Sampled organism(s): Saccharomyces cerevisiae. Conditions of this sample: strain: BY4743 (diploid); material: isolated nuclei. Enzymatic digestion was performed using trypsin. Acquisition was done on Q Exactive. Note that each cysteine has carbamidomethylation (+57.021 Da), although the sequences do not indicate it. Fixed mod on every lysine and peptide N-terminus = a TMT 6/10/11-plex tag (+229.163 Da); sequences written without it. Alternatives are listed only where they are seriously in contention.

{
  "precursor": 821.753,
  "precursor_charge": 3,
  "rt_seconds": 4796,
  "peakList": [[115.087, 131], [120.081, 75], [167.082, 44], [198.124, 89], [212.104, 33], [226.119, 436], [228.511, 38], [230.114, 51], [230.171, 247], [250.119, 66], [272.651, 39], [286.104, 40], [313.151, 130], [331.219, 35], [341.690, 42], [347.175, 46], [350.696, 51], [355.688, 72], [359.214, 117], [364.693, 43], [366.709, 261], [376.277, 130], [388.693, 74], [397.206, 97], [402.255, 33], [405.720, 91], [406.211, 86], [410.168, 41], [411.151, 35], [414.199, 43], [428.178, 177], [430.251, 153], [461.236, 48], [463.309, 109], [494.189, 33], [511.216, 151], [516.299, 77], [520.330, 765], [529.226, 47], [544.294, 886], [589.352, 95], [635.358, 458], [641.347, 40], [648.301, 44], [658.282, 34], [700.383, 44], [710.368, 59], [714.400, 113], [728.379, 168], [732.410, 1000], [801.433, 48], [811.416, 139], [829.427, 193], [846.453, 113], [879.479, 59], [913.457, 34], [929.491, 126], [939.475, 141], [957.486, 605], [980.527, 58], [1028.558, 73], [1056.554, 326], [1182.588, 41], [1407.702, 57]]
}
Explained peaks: 376.277 y1 +K, 463.309 y2 +S, 520.330 y3 +G, 635.358 y4 +N[Deamidated], 732.410 y5 +P, 366.709 y5²⁺, 879.479 y6 +F, 980.527 y7 +T, 1182.588 y9 +SD, 1407.702 y11 +PQ, 359.214 b1 +E, 430.251 b2 +A, 544.294 b3 +N, 641.347 b4 +P, 728.379 b5 +S, 829.427 b6 +T, 957.486 b7 +Q, 1056.554 b8 +V, 714.400 y5-H2O, 710.368 b5-H2O, 811.416 b6-H2O, 939.475 b7-H2O, 331.219 a1, 402.255 a2, 516.299 a3, 700.383 a5, 801.433 a6, 929.491 a7, 1028.558 a8, 198.124 internal-PQ-CO, 212.104 internal-NP, 226.119 internal-PQ, 230.114 internal-TQ, 313.151 internal-PQS, 414.199 internal-PSTQ, 428.178 internal-PQSD, 529.226 internal-PQSDT, 120.081 imm(F), 230.171 intact tag
Candidate: EANPSTQVPQSDTFPN[Deamidated]GSK [0.99]
Mods: deamidation on N16
Monoisotopic mass: 2462.2331 Da
Bonds covered: 16 of 18
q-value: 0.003
Observed mass: 2462.237 Da